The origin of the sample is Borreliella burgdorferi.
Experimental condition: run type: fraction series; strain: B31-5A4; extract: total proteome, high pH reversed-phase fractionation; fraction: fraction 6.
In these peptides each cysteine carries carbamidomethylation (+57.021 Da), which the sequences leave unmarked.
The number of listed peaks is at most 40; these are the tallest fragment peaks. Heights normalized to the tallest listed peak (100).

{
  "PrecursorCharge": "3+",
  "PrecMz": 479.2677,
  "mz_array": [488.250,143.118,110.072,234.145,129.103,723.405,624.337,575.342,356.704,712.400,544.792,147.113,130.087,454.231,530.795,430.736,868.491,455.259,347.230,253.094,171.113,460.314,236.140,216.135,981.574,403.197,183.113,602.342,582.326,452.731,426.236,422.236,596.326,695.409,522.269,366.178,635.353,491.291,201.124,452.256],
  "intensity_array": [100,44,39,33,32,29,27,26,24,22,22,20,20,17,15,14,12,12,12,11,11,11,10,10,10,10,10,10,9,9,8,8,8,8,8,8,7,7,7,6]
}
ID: (ac)-IANNILS(ph)KILSK (prob. 99%)
Modified residues: acetylation on the N-terminus and phosphorylation on S7
Chemical formula: C61H111N16O21P
Calculated monoisotopic mass: 1434.7847 Da
Error: -2.4 ppm
Backbone bonds with an ion: 6 of 11
Order taken from the database: I1-N4, L6-K8
What each peak is:
| m/z | ion |
|---|---|
| 129.103 | y1-H2O |
| 130.087 | y1-NH3 |
| 147.113 | y1 |
| 216.135 | y2-H2O |
| 234.145 | y2 |
| 347.230 | y3 |
| 426.236 | y7-NH3²⁺ |
| 455.259 | int. NNIL |
| 460.314 | y4 |
| 491.291 | y8²⁺ |
| 522.269 | int. ILS(ph)K |
| 596.326 | y10-H2O²⁺ |
| 868.491 | y7 |
| 981.574 | y8 |